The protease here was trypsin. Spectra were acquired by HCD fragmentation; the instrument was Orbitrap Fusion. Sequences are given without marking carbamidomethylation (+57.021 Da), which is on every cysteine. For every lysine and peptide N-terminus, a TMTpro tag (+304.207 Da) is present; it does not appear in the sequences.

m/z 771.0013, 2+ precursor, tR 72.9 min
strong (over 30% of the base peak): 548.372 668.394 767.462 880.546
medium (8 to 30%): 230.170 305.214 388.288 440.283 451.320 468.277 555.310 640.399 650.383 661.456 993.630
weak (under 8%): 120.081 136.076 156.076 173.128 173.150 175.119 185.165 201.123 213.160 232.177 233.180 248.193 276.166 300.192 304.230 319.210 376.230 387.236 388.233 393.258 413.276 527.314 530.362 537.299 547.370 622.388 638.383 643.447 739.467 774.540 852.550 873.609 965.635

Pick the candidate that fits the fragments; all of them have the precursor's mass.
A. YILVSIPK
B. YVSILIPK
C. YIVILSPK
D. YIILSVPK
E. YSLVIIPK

Pick E, YSLVIIPK.

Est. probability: 0.99
What each peak is: 451.320 y(1); 548.372 y(2); 661.456 y(3); 774.540 y(4); 873.609 y(5); 468.277 b(1); 555.310 b(2); 668.394 b(3); 767.462 b(4); 880.546 b(5); 993.630 b(6); 530.362 y(2)-18; 643.447 y(3)-18; 537.299 b(2)-18; 650.383 b(3)-18; 440.283 a(1); 527.314 a(2); 640.399 a(3); 739.467 a(4); 852.550 a(5); 965.635 a(6); 173.128 internal SL-28; 185.165 internal LV-28; 201.123 internal SL; 213.160 internal LV; 300.192 internal SLV; 413.276 internal SLVI; 136.076 imm Y; 305.214 intact tag